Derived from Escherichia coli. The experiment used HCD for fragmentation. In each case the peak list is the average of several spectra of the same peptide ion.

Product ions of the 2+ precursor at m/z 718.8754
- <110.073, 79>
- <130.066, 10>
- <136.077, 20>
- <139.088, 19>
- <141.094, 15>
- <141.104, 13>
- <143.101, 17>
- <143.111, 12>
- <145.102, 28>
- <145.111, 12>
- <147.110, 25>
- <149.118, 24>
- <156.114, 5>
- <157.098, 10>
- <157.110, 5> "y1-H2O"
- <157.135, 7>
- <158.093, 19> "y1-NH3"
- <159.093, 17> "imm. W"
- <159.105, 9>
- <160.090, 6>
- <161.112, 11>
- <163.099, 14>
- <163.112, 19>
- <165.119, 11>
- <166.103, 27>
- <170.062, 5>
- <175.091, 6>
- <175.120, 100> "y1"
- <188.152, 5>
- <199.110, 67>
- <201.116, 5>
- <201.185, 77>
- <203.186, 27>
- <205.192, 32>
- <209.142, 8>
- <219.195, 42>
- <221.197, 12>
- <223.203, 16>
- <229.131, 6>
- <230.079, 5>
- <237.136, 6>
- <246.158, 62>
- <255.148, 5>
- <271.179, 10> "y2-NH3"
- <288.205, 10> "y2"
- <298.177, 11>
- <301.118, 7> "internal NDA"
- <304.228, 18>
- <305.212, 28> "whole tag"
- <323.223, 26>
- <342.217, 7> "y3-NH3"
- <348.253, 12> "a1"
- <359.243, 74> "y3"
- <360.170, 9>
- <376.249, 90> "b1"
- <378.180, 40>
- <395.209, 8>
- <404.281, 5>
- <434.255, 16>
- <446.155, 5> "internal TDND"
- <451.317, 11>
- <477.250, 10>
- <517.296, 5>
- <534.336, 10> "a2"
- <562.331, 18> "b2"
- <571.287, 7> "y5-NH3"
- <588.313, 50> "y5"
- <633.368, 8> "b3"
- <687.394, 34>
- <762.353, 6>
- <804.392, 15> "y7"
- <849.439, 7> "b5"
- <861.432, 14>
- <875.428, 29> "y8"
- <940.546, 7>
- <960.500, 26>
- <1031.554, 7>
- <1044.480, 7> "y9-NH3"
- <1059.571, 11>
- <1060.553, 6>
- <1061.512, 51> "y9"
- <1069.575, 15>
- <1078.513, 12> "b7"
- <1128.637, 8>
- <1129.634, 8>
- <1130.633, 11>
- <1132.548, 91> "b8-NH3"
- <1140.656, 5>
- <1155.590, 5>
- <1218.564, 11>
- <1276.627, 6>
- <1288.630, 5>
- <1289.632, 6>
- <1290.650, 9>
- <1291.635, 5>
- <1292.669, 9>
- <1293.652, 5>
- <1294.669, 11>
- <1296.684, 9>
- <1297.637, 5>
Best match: [+304.2054]-AWATDNDALR
Confidence in the match: 99%
Formula: C55[13C]7H97N18[15N]O20; Calculated monoisotopic mass: 1435.7362 Da; Bonds covered: 7 of 9